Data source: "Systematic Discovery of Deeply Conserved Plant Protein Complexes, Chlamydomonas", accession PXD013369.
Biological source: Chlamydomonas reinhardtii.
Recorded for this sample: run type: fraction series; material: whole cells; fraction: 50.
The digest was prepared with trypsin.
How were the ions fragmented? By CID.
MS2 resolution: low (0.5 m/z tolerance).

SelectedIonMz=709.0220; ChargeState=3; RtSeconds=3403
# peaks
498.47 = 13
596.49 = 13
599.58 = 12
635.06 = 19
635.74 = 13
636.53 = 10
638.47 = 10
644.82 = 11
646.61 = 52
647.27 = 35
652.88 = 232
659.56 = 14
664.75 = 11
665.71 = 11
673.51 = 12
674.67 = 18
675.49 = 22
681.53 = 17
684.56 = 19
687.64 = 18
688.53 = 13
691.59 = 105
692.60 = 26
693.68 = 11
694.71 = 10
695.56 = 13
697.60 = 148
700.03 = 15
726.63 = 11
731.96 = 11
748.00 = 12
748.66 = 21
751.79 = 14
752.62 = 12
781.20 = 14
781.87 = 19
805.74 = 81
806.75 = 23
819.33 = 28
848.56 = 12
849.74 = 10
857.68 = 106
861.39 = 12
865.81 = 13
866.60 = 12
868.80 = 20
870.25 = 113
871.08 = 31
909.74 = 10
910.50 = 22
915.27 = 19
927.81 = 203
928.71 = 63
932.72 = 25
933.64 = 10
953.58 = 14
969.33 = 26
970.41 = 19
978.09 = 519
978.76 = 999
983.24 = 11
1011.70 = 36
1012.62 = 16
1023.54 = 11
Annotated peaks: [(691.59, "y12^2+"), (805.74, "y14^2+ +DI"), (870.25, "y15^2+ +E"), (927.81, "y16^2+ +D"), (978.09, "y17^2+ +T"), (857.68, "b8"), (910.50, "b9-18")]
First choice: GITDEDILALMSDELHQPK
Reliability: 99%
Modifications: none; Calculated mass: 2124.0409 Da; Error: +1.5 ppm